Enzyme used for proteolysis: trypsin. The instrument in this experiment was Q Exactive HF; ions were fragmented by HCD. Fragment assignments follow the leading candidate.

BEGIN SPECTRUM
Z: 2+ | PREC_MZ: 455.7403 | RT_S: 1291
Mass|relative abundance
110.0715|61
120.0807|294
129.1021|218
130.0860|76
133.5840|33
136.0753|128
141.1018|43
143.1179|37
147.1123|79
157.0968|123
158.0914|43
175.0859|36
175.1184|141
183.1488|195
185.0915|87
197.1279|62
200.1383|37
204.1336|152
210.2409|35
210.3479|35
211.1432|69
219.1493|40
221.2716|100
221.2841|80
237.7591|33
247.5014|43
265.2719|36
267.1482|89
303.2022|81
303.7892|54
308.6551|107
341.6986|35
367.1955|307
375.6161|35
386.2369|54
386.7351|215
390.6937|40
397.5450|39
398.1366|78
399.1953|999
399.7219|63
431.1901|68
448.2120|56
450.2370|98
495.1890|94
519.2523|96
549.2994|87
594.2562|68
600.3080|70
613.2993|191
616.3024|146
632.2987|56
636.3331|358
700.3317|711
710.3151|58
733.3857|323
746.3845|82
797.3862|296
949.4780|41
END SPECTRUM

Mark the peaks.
{"147.1123": "y1 +K", "204.1336": "y2 +G", "303.2022": "y3 +V", "450.2370": "y4 +M[Oxidation]", "613.2993": "y5 +Y", "700.3317": "y6 +S", "797.3862": "y7 +P", "399.1953": "y7++", "211.1432": "b2 +LP", "129.1021": "y1-H2O", "130.0860": "y1-NH3", "386.2369": "y4-CH4SO", "549.2994": "y5-CH4SO", "636.3331": "y6-CH4SO", "733.3857": "y7-CH4SO", "367.1955": "y7-CH4SO++", "183.1488": "a2", "157.0968": "int(VG)", "185.0915": "int(PS)", "398.1366": "int(SYM[Oxidation])", "495.1890": "int(PSYM[Oxidation])", "594.2562": "int(PSYM[Oxidation]V)", "136.0753": "imm. Y"}

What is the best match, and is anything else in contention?
LPSYM[Oxidation]VGK (99%)